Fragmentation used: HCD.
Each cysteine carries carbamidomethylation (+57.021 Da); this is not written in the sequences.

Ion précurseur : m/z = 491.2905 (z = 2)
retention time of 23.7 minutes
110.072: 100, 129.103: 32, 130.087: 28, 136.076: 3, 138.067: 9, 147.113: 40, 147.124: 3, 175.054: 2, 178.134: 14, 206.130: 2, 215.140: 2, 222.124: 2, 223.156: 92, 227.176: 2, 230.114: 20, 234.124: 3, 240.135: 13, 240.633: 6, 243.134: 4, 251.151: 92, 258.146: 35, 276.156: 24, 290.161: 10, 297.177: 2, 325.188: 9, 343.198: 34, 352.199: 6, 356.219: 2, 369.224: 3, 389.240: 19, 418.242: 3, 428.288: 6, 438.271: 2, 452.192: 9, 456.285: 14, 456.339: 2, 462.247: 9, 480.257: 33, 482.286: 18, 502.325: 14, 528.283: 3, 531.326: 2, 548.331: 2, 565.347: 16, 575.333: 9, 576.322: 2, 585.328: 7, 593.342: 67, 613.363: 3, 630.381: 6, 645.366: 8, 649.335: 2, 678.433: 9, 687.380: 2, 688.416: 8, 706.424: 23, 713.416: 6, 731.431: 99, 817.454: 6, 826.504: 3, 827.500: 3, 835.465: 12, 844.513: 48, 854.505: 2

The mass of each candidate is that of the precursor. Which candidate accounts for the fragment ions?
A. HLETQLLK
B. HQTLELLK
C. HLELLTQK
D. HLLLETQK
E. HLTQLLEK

Answer: E
Totals of matched b and y ions: 6 for A, 7 for B, 6 for C, 6 for D and 16 for E.

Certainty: very high, 99%
Explained peaks: 147.113 y1 | 276.156 y2 | 389.240 y3 | 502.325 y4 | 630.381 y5 | 731.431 y6 | 844.513 y7 | 251.151 b2 | 352.199 b3 | 480.257 b4 | 240.633 b4(2+) | 593.342 b5 | 297.177 b5(2+) | 706.424 b6 | 835.465 b7 | 418.242 b7(2+) | 129.103 y1-18 | 130.087 y1-17 | 258.146 y2-18 | 613.363 y5-17 | 713.416 y6-18 | 826.504 y7-18 | 462.247 b4-18 | 575.333 b5-18 | 576.322 b5-17 | 688.416 b6-18 | 817.454 b7-18 | 223.156 a2 | 565.347 a5 | 678.433 a6 | 482.286 p-18(2+) | 215.140 int. LT | 227.176 int. LL | 230.114 int. TQ | 243.134 int. LE | 325.188 int. LTQ-18 | 343.198 int. LTQ | 356.219 int. LLE | 456.285 int. LTQL | 110.072 imm H | 827.500 y7-18+i